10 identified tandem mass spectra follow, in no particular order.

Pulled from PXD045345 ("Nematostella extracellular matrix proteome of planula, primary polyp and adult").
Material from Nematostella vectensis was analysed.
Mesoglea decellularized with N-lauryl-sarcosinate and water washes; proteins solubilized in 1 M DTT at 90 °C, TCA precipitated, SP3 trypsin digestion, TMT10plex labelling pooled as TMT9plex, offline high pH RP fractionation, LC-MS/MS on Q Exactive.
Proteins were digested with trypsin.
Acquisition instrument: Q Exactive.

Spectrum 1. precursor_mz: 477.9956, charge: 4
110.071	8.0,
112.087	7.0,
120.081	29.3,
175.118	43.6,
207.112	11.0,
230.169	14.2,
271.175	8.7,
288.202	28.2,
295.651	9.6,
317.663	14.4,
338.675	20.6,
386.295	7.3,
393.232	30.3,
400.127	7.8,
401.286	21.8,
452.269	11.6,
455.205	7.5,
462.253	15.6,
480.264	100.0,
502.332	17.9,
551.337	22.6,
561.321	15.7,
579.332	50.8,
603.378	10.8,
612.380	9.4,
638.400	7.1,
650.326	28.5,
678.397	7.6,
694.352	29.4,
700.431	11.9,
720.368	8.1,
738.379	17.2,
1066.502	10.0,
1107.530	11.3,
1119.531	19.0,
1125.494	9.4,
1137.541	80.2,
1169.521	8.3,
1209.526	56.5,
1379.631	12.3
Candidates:
* [+229.1629]-YSVVSFGSDPTTILR + a calcium ion in place of two protons (+37.947 Da) (site open), probability 90%
Source protein: VWFA domain-containing protein (NEMVEDRAFT_v1g207953, A7S7E3) | Measured neutral mass: 1907.953 Da
Interpreted peaks:
| m/z | ion |
|---|---|
| 112.09 | imm(R-NH3) |
| 120.08 | imm(F) |
| 175.12 | y1+ |
| 230.17 | intact tag |
| 271.18 | y2-NH3+ |
| 288.20 | y2+ |
| 393.23 | b1+ |
| 401.29 | y3+ |
| 452.27 | a2+ |
| 462.25 | b2-H2O+ |
| 480.26 | b2+ |
| 502.33 | y4+ |
| 551.34 | a3+ |
| 561.32 | b3-H2O+ |
| 579.33 | b3+ |
| 603.38 | y5+ |
| 678.40 | b4+ |
| 700.43 | y6+ |
| 1209.53 | b9+ |

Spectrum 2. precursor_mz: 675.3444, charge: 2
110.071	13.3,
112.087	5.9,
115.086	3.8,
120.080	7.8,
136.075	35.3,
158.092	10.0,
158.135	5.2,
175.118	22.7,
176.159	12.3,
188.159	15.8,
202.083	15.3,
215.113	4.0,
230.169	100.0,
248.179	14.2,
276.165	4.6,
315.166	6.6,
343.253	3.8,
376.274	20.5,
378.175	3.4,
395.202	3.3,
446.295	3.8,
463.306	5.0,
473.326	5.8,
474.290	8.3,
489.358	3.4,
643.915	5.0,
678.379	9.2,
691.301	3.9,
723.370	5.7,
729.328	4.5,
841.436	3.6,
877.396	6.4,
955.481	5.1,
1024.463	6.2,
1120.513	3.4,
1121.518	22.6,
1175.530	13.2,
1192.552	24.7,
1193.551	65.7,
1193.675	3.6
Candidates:
* [+229.1629]-PFFGYNYGR, probability 99%
PTMs: a TMT 6/10/11-plex tag on the N-terminus | Molecular formula: C63[13C]4H89N14[15N]O15 | Mass error: -1.8 ppm | Source protein: phosphoenolpyruvate carboxykinase (GTP) (NEMVEDRAFT_v1g103590, A7S418) | Measured neutral mass: 1348.674 Da | Residues the ladder does not order: P1-F2, Y7-G8
Interpreted peaks:
| m/z | ion |
|---|---|
| 112.09 | imm(R-NH3) |
| 120.08 | imm(F) |
| 136.08 | imm(Y) |
| 158.09 | y1-NH3+ |
| 175.12 | y1+ |
| 215.11 | y2-NH3+ |
| 230.17 | intact tag |
| 378.18 | y3-NH3+ |
| 395.20 | y3+ |
| 446.30 | a2+ |
| 474.29 | b2+ |
| 678.38 | b4+ |
| 729.33 | y6+ |
| 841.44 | b5+ |
| 955.48 | b6+ |

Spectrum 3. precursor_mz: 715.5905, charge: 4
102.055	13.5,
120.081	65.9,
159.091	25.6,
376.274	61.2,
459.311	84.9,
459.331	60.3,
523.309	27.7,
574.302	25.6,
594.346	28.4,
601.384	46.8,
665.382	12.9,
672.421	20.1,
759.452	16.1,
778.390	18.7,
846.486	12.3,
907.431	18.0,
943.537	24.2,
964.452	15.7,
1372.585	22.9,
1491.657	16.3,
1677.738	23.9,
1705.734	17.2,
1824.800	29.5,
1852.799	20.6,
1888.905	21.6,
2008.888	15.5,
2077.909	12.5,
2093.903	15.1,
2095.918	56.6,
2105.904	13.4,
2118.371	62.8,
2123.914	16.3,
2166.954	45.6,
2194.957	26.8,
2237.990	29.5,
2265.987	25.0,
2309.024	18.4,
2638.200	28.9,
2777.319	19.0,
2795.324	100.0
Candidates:
* [+229.1629]-TEGGFGEGLEQFWFPSSAAAM[+15.9949]K[+229.1629] + a calcium ion in place of two protons (+37.947 Da) (site open), probability 90%
Measured neutral mass: 2858.333 Da
Interpreted peaks:
| m/z | ion |
|---|---|
| 102.06 | imm(E) |
| 120.08 | imm(F) |
| 159.09 | imm(W) |
| 376.27 | y1+ |
| 459.31 | y2-CH4SO+ |
| 523.31 | y2+ |
| 574.30 | b4+ |
| 594.35 | y3+ |
| 601.38 | y4-CH4SO+ |
| 665.38 | y4+ |
| 672.42 | y5-CH4SO+ |
| 759.45 | y6-CH4SO+ |
| 778.39 | b6+ |
| 846.49 | y7-CH4SO+ |
| 907.43 | b7+ |
| 943.54 | y8-CH4SO+ |
| 964.45 | b8+ |
| 1372.59 | b11+ |
| 1677.74 | a13+ |
| 1705.73 | b13+ |
| 1824.80 | a14+ |
| 1852.80 | b14+ |
| 1888.91 | y15-CH4SO+ |
| 2095.92 | a17+ |
| 2105.90 | b17-H2O+ |
| 2123.91 | b17+ |
| 2166.95 | a18+ |
| 2194.96 | b18+ |
| 2237.99 | a19+ |
| 2265.99 | b19+ |

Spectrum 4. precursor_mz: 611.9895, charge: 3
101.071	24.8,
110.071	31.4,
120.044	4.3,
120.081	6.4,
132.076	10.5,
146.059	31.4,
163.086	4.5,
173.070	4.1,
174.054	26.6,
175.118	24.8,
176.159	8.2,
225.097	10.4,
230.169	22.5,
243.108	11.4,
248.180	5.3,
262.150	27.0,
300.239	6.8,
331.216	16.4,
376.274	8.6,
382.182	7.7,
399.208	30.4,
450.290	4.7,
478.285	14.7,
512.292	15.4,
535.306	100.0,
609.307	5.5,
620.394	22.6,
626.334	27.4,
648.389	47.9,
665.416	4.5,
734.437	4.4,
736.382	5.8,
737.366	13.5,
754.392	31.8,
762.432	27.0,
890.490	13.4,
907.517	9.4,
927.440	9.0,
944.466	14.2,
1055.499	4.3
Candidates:
* [+229.1629]-TFGINQW[+3.9949]QNLHSR, probability 90%
PTMs: a TMT 6/10/11-plex tag on the N-terminus and oxidation to kynurenine on W7 | Molecular formula: C78[13C]4H125N24[15N]O23 | Mass error: -1.0 ppm | Source protein: Eukaryotic translation initiation factor 3 subunit M (v1g192238, A7SPX9) | Measured neutral mass: 1832.947 Da | Residues the ladder does not order: none
Interpreted peaks:
| m/z | ion |
|---|---|
| 101.07 | imm(Q) |
| 110.07 | imm(H) |
| 120.08 | imm(F) |
| 175.12 | y1+ |
| 225.10 | internal-HS |
| 230.17 | intact tag |
| 243.11 | internal-NQ |
| 262.15 | y2+ |
| 331.22 | b1+ |
| 382.18 | y3-NH3+ |
| 399.21 | y3+ |
| 450.29 | a2+ |
| 478.29 | b2+ |
| 512.29 | y4+ |
| 535.31 | b3+ |
| 609.31 | y5-NH3+ |
| 620.39 | a4+ |
| 626.33 | y5+ |
| 648.39 | b4+ |
| 734.44 | a5+ |
| 736.38 | y6-H2O+ |
| 737.37 | y6-NH3+ |
| 754.39 | y6+ |
| 762.43 | b5+ |
| 890.49 | b6+ |
| 927.44 | y7-NH3+ |
| 944.47 | y7+ |
| 1055.50 | y8-NH3+ |

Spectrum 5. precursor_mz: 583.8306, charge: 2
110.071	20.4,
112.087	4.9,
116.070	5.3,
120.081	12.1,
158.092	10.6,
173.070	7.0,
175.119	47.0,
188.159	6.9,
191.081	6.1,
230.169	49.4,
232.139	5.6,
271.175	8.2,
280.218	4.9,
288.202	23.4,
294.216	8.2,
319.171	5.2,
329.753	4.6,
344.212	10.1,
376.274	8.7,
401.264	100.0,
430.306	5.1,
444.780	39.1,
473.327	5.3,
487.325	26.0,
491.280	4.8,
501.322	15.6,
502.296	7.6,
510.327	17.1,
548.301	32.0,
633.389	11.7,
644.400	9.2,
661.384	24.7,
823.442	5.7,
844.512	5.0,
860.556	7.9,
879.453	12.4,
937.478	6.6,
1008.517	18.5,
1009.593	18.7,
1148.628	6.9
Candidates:
* [+229.1629]-NFGIW[+31.9898]LR, probability 90%
PTMs: a TMT 6/10/11-plex tag on the N-terminus and dioxidation on W5 | Molecular formula: C52[13C]4H84N13[15N]O13 | Mass error: +1.7 ppm | Source protein: 60S ribosomal protein L18a (NEMVEDRAFT_v1g163400, A7RW50) | Measured neutral mass: 1165.647 Da | Residues the ladder does not order: none
Interpreted peaks:
| m/z | ion |
|---|---|
| 112.09 | imm(R-NH3) |
| 120.08 | imm(F) |
| 158.09 | y1-NH3+ |
| 175.12 | y1+ |
| 230.17 | intact tag |
| 271.18 | y2-NH3+ |
| 288.20 | y2+ |
| 344.21 | b1+ |
| 491.28 | b2+ |
| 548.30 | b3+ |
| 633.39 | a4+ |
| 661.38 | b4+ |
| 823.44 | y6+ |
| 879.45 | b5+ |

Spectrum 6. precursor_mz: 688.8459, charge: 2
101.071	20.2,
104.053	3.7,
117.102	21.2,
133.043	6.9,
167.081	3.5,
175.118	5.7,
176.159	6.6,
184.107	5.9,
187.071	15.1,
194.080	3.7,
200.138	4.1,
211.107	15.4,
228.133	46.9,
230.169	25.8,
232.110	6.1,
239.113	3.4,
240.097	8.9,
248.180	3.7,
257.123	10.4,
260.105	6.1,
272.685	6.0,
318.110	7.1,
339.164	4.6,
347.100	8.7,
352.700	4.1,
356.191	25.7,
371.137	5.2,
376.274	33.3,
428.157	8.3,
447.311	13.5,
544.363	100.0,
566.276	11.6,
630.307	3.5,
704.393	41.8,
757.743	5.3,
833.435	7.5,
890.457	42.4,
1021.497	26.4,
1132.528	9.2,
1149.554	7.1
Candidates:
* VQQMGEC[+57.0215]PAK[+229.1629], probability 99%
PTMs: carbamidomethylation on C7 and a TMT 6/10/11-plex tag on K10 | Molecular formula: C54[13C]4H98N15[15N]O18S2 | Mass error: -1.3 ppm | Source protein: Kazal-like domain-containing protein (NEMVEDRAFT_v1g113718, A7SCV7) | Measured neutral mass: 1375.677 Da | Residues the ladder does not order: V1-Q2
Interpreted peaks:
| m/z | ion |
|---|---|
| 101.07 | imm(Q) |
| 104.05 | imm(M) |
| 133.04 | imm(C(cam)) |
| 187.07 | internal-GE |
| 200.14 | a2+ |
| 211.11 | b2-NH3+ |
| 228.13 | b2+ |
| 230.17 | intact tag |
| 232.11 | internal-QM-CO |
| 257.12 | internal-QQ |
| 260.11 | internal-QM |
| 318.11 | internal-MGE |
| 339.16 | b3-NH3+ |
| 347.10 | internal-GEC[+57.0215] |
| 356.19 | b3+ |
| 376.27 | y1+ |
| 447.31 | y2+ |
| 544.36 | y3+ |
| 566.28 | y8-H2O++ |
| 630.31 | y9-H2O++ |
| 704.39 | y4+ |
| 833.44 | y5+ |
| 890.46 | y6+ |
| 1021.50 | y7+ |
| 1132.53 | y8-NH3+ |
| 1149.55 | y8+ |

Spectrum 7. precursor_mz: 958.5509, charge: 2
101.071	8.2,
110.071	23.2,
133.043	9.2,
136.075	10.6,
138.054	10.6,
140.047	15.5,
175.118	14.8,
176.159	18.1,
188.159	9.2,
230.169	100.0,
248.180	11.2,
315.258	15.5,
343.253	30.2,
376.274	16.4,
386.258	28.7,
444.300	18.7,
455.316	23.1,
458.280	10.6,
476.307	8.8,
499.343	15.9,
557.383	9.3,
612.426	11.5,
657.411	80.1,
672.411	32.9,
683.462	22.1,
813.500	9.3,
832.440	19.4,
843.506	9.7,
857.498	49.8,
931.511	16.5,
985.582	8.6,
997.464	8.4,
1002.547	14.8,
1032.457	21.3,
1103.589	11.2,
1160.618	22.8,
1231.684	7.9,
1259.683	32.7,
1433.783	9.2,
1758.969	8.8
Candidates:
* [+229.1629]-LTIDC[+57.0215]VATGVPK[+229.1629]PS, probability 99%
PTMs: a TMT 6/10/11-plex tag on the N-terminus, carbamidomethylation on C5 and a TMT 6/10/11-plex tag on K12 | Molecular formula: C79[13C]8H148N18[15N]2O25S | Mass error: +0.9 ppm | Source protein: Ig-like domain-containing protein (NEMVEDRAFT_v1g384, A7SVH4) | Measured neutral mass: 1915.087 Da | Residues the ladder does not order: P11-K12, P13-S14
Interpreted peaks:
| m/z | ion |
|---|---|
| 133.04 | imm(C(cam)) |
| 230.17 | intact tag |
| 315.26 | a1+ |
| 343.25 | b1+ |
| 444.30 | b2+ |
| 455.32 | internal-PK[+229.1629] |
| 557.38 | b3+ |
| 657.41 | y4+ |
| 672.41 | b4+ |
| 813.50 | y6+ |
| 832.44 | b5+ |
| 857.50 | b12++ |
| 931.51 | b6+ |
| 985.58 | y8+ |
| 1002.55 | b7+ |
| 1103.59 | b8+ |
| 1160.62 | b9+ |
| 1231.68 | a10+ |
| 1259.68 | b10+ |

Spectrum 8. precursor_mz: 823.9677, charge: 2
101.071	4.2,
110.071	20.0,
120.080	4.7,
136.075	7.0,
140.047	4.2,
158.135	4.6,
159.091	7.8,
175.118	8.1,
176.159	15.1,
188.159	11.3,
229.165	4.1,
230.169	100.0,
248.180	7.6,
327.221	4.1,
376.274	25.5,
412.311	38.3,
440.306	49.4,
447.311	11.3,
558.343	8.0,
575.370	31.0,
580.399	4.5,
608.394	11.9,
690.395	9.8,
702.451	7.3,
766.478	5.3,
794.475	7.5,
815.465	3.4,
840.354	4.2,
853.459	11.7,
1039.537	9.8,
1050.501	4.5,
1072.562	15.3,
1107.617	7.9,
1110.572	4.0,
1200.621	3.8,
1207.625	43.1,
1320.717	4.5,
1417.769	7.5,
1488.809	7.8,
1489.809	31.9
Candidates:
* [+229.1629]-PLPAWYDQAK[+229.1629], probability 99%
PTMs: a TMT 6/10/11-plex tag on the N-terminus and a TMT 6/10/11-plex tag on K10 | Molecular formula: C73[13C]8H121N15[15N]2O19 | Mass error: -1.5 ppm | Measured neutral mass: 1645.921 Da | Residues the ladder does not order: none
Interpreted peaks:
| m/z | ion |
|---|---|
| 101.07 | imm(Q) |
| 136.08 | imm(Y) |
| 159.09 | imm(W) |
| 230.17 | intact tag |
| 327.22 | b1+ |
| 376.27 | y1+ |
| 412.31 | a2+ |
| 440.31 | b2+ |
| 447.31 | y2+ |
| 558.34 | y3-NH3+ |
| 575.37 | y3+ |
| 580.40 | a4+ |
| 608.39 | b4+ |
| 690.40 | y4+ |
| 766.48 | a5+ |
| 794.48 | b5+ |
| 853.46 | y5+ |
| 1039.54 | y6+ |
| 1072.56 | b7+ |
| 1110.57 | y7+ |
| 1200.62 | b8+ |
| 1207.63 | y8+ |
| 1320.72 | y9+ |

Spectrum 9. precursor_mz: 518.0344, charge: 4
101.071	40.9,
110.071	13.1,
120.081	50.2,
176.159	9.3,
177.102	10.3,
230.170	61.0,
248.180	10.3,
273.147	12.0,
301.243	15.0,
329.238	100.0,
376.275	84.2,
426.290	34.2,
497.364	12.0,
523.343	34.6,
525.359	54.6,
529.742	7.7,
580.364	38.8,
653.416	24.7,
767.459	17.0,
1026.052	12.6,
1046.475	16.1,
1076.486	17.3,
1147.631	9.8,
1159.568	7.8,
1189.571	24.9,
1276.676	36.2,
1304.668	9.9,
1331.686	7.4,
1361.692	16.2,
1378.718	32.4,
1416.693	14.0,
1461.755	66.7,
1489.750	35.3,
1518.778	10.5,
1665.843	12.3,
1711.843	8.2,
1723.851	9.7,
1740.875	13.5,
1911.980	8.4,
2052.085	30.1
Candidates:
* [+229.1629]-VPVQNLIGSEGQGFK[+229.1629], carrying a calcium ion in place of two protons (+37.947 Da) at an undetermined site, probability 90%
Source protein: Uncharacterized protein (NEMVEDRAFT_v1g154243, A7TC06) | Measured neutral mass: 2068.108 Da
Interpreted peaks:
| m/z | ion |
|---|---|
| 101.07 | imm(Q) |
| 120.08 | imm(F) |
| 230.17 | intact tag |
| 301.24 | a1+ |
| 329.24 | b1+ |
| 376.28 | y1+ |
| 426.29 | b2+ |
| 497.36 | a3+ |
| 523.34 | y2+ |
| 525.36 | b3+ |
| 529.74 | y8-H2O++ |
| 580.36 | y3+ |
| 653.42 | b4+ |
| 767.46 | b5+ |
| 1076.49 | y8+ |
| 1189.57 | y9+ |
| 1276.68 | a10+ |
| 1304.67 | b10+ |
| 1361.69 | b11+ |
| 1416.69 | y11+ |
| 1461.76 | a12+ |
| 1489.75 | b12+ |
| 1723.85 | y14-NH3+ |
| 1740.88 | y14+ |

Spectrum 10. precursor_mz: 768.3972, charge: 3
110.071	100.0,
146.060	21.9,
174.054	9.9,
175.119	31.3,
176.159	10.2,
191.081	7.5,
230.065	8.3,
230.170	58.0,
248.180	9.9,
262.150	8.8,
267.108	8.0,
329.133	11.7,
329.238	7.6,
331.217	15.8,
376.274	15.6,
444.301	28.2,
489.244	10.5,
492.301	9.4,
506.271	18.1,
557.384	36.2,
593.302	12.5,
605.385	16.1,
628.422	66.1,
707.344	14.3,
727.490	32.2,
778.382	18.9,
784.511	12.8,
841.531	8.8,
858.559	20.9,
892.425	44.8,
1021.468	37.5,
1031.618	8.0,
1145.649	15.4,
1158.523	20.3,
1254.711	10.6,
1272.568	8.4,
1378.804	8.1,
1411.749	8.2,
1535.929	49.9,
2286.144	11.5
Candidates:
* [+229.1629]-TLLAVGGW[+3.9949]NHENANSPFSR, probability 90%
PTMs: a TMT 6/10/11-plex tag on the N-terminus and oxidation to kynurenine on W8 | Molecular formula: C98[13C]4H156N29[15N]O31 | Mass error: +1.8 ppm | Measured neutral mass: 2302.170 Da | Residues the ladder does not order: P16-F17
Interpreted peaks:
| m/z | ion |
|---|---|
| 110.07 | imm(H) |
| 175.12 | y1+ |
| 230.17 | intact tag |
| 262.15 | y2+ |
| 267.11 | internal-HE |
| 331.22 | b1+ |
| 444.30 | b2+ |
| 489.24 | y4-NH3+ |
| 506.27 | y4+ |
| 557.38 | b3+ |
| 593.30 | y5+ |
| 628.42 | b4+ |
| 707.34 | y6+ |
| 727.49 | b5+ |
| 778.38 | y7+ |
| 784.51 | b6+ |
| 841.53 | b7+ |
| 892.43 | y8+ |
| 1021.47 | y9+ |
| 1145.65 | b9+ |
| 1158.52 | y10+ |
| 1272.57 | y11+ |
| 1411.75 | b11+ |